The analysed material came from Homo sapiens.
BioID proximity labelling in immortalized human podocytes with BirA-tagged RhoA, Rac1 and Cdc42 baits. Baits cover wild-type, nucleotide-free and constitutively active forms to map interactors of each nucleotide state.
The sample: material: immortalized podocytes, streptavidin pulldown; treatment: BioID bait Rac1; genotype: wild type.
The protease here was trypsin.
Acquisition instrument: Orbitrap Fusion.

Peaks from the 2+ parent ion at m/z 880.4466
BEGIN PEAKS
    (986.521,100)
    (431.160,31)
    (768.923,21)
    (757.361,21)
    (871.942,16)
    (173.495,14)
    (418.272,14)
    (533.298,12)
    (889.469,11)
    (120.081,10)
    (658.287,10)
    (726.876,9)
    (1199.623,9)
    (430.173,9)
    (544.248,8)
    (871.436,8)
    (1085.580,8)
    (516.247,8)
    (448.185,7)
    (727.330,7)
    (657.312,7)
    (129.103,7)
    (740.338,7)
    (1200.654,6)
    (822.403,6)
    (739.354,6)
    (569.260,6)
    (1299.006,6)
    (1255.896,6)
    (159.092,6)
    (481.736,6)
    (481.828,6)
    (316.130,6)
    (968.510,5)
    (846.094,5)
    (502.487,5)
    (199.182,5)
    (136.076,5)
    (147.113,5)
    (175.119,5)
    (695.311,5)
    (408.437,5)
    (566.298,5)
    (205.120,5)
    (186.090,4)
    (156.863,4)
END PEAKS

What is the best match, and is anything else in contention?
QGFDLNVPGGEIDASLK, almost certain, 99%

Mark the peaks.
| m/z | ion |
|---|---|
| 147.113 | y1 |
| 418.272 | y4 |
| 533.298 | y5 |
| 889.469 | y9 |
| 986.521 | y10 |
| 1085.580 | y11 |
| 1199.623 | y12 |
| 186.090 | b2 |
| 448.185 | b4 |
| 871.436 | b8 |
| 129.103 | y1-H2O |
| 968.510 | y10-H2O |
| 316.130 | b3-NH3 |
| 430.173 | b4-H2O |
| 431.160 | b4-NH3 |
| 544.248 | b5-NH3 |
| 657.312 | b6-H2O |
| 658.287 | b6-NH3 |
| 757.361 | b7-NH3 |
| 871.942 | parent-NH3++ |
| 569.260 | int(PGGEID) |
| 120.081 | immonium F |

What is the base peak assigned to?
The ion y10 accounts for m/z 986.521: the last 10 residues (PGGEIDASLK), charge 1+.

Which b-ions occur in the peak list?
b2, b4 and b8.